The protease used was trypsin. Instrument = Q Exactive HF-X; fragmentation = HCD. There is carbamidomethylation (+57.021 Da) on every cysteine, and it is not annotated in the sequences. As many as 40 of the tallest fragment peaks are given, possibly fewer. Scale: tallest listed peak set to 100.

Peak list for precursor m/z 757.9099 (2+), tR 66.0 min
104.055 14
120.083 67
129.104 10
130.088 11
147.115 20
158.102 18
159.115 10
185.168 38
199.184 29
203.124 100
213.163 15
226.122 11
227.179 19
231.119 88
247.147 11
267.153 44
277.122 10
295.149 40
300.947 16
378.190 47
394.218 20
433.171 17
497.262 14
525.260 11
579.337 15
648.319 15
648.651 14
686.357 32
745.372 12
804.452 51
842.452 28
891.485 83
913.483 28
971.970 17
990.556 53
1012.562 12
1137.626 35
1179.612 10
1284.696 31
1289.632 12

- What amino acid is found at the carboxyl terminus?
  Lysine (K)

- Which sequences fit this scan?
  MVFFVSPQWFVK (0.99)

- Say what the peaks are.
  y1	147.12
y4	579.34
y6	804.45
y7	891.49
y8	990.56
y9	1137.63
y10	1284.70
b2	231.12
b3	378.19
b4	525.26
y1-H2O	129.10
y1-NH3	130.09
y6-NH3²⁺	394.22
a2	203.12
a4	497.26
internal-PQ	226.12
internal-VF	247.15
internal-FF-CO	267.15
internal-FF	295.15
immonium M	104.06
immonium F	120.08

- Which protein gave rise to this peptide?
  Protein DltD (dltD, A0A291KH91, Brochothrix thermosphacta), residues 123 to 134.

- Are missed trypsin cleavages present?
  The peptide contains none.